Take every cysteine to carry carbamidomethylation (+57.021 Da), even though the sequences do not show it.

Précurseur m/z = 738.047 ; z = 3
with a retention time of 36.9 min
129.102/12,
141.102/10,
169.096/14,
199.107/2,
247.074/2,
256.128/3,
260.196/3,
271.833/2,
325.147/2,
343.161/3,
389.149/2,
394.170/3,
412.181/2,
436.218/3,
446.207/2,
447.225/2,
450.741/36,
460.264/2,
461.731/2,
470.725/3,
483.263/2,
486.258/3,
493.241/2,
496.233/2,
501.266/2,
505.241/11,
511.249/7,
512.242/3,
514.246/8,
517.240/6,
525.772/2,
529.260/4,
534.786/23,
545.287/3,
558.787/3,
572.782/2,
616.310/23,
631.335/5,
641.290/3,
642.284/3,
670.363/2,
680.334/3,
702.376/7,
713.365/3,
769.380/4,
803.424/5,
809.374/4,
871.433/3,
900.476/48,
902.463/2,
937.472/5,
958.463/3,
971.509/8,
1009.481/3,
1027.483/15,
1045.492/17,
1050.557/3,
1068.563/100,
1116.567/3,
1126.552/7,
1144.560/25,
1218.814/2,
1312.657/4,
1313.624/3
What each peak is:
1068.563 y11+
900.476 y9+
450.741 y9++
1144.560 b12+
534.786 y11++
616.310 b6+
1045.492 b11+
1027.483 b11-H2O+
169.096 int(AP)
141.102 int(AP-CO)
514.246 b11-H2O++
971.509 y10+
702.376 y7+
1126.552 b12-H2O+
803.424 y8+
631.335 y6+
1312.657 b14+
529.260 int(PGTSSV)
486.258 y10++
871.433 b9+
470.725 b10-H2O++
958.463 b10+
256.128 int(PGT)
260.196 y2+
436.218 b9++
713.365 b7+
343.161 int(PGTS)
1116.567 a12+
1050.557 y11-H2O+
512.242 int(PTAGNA)
389.149 int(DMAA)
446.207 int(KDMA)
199.107 int(PT)
572.782 b12++
247.074 int(DM)
Call: VKDMAAPGTSSVPAPTAGNAEKL (prob. 99%)
Modified residues: none; Explained intensity: 81%; Protein match: Probable ATP-dependent RNA helicase DDX46 (DDX46, Q7L014); Precursor neutral mass: 2211.119 Da; Residues whose order the peaks leave open: V1-A6, G8-T9, G18-E21, K22-L23

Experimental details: The sample analysed here came from Homo sapiens. Fragmentation used: HCD.